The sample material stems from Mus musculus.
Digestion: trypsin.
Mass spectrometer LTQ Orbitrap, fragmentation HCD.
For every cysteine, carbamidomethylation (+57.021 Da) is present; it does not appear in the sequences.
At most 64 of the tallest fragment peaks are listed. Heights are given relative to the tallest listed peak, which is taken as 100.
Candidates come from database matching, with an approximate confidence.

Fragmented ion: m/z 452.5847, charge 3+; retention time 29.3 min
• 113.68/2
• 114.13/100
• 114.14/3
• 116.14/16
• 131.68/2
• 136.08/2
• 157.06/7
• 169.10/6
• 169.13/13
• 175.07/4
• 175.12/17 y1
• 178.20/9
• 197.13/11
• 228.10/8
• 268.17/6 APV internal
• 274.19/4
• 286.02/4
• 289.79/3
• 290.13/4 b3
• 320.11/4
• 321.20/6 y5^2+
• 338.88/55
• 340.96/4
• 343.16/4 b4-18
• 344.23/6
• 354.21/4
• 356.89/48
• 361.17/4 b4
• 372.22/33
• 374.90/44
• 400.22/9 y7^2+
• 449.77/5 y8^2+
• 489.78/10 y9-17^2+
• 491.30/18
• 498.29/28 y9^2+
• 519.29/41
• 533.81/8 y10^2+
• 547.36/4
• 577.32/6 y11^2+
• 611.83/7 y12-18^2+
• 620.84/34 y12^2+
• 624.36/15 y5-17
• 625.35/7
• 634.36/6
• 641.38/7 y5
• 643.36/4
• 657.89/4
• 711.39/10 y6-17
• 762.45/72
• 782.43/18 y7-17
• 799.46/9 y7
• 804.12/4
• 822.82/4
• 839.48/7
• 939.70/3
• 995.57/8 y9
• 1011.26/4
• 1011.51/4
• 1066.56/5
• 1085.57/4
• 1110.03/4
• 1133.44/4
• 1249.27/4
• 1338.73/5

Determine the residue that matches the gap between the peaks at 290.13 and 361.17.
Subtraction gives 71.04, which matches the residue mass of alanine (A) (71.04).

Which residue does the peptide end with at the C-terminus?
Arginine, R.

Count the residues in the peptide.
13 residues.

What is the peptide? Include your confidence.
1. [Dimethyl]-SSSAPVASPNVRR: probable

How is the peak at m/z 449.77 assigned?
The ion observed at m/z 449.77 is y8^2+. It represents the last 8 residues (VASPNVRR), charge 2+.

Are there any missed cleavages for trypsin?
Yes, 1; the enzyme did not cut after R12.

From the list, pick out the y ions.
y1, y5, y7, y8, y9, y10, y11 and y12.

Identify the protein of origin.
Pyruvate carboxylase, mitochondrial (Pc, Q05920), residues 19 to 31; number of other genes with the same peptide: 1.